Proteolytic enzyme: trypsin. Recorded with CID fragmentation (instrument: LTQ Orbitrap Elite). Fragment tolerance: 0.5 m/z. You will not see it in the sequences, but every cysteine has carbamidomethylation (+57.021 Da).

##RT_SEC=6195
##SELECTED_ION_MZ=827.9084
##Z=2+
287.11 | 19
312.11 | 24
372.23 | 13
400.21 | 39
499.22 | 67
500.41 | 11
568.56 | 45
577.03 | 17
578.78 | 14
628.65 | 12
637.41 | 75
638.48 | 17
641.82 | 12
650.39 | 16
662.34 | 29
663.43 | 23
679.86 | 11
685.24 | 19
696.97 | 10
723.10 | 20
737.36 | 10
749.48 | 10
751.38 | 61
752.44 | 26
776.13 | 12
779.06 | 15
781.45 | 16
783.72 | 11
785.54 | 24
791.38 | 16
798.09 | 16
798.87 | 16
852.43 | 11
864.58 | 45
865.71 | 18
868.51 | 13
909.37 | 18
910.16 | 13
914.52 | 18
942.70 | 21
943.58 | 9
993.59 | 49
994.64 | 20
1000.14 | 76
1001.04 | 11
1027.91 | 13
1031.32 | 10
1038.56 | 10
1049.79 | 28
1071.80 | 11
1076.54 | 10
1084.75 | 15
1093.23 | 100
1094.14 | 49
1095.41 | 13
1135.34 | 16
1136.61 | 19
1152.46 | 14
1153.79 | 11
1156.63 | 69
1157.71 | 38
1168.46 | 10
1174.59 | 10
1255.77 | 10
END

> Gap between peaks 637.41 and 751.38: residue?
They sit 113.97 apart, and that matches asparagine (N) (residue mass 114.04).

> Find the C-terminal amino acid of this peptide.
That is arginine (R).

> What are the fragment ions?
312.11 is y2 | 637.41 is y5 | 751.38 is y6 | 864.58 is y7 | 993.59 is y8 | 1156.63 is y9 | 578.78 is y9(2+) | 1255.77 is y10 | 749.48 is y12(2+) | 287.11 is b2 | 400.21 is b3 | 499.22 is b4 | 662.34 is b5 | 791.38 is b6 | 372.23 is a3 | 500.41 is b4 iso1 | 638.48 is y5 iso1 | 752.44 is y6 iso1 | 865.71 is y7 iso1 | 994.64 is y8 iso1 | 1157.71 is y9 iso1

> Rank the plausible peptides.
[Formyl]-EELVYELNPLDHR
Estimated confidence: 90%

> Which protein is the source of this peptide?
Complement C4-A (C4A, P0C0L4), residues 942 to 954; it is shared, with other genes numbering 1.

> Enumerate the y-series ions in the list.
y2, y5, y6, y7, y8, y9, y10 and y12.

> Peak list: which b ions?
b2, b3, b4, b5 and b6.